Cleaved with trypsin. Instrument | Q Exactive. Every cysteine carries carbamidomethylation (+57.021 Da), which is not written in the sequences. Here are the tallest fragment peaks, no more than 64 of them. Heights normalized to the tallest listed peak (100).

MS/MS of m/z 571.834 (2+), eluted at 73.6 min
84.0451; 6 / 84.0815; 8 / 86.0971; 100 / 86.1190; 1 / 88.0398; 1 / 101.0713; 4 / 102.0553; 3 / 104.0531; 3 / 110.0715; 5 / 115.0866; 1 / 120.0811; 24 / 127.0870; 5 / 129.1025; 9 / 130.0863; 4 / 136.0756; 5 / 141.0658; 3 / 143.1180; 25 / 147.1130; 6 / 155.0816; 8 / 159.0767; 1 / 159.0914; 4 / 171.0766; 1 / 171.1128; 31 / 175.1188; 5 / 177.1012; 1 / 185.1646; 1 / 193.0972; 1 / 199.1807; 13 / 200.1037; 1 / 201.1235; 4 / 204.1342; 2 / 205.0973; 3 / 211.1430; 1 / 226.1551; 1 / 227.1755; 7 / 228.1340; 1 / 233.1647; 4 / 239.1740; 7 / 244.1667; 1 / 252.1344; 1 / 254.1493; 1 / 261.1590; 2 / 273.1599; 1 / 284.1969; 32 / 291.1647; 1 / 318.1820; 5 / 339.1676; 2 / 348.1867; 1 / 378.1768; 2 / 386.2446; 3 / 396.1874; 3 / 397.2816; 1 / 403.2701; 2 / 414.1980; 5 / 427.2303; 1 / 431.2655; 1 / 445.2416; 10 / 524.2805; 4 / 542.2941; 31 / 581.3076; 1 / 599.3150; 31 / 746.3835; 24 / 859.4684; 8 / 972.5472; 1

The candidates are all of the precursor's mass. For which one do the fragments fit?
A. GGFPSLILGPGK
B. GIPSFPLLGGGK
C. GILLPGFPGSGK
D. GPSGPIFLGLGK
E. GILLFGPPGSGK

E = GILLFGPPGSGK. A count of matched b and y ions gives 2 for A, 8 for B, 11 for C, 4 for D and 13 for E.

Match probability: 0.99
Annotated peaks:
imm L/I	86.0971
b3	284.1969
y7	599.3150
y6	542.2941
b2	171.1128
a2	143.1180
y8	746.3835
imm F	120.0811
int(IL-CO)	199.1807
y5	445.2416
y1-H2O	129.1025
imm K-NH3	84.0815
y9	859.4684
int(GP)	155.0816
int(IL)	227.1755
y1	147.1130
int(LFG)	318.1820
int(GP-CO)	127.0870
y1-NH3	130.0863
int(LF-CO)	233.1647
y6-H2O	524.2805
int(FG)	205.0973
int(PPGSG)	396.1874
int(PPGS)	339.1676
int(LF)	261.1590
y2	204.1342
y10	972.5472
y7-H2O	581.3076
int(LLFG)	431.2655
int(GPP)	252.1344
y4	348.1867
y3	291.1647
y5-H2O	427.2303
b4	397.2816
int(FG-CO)	177.1012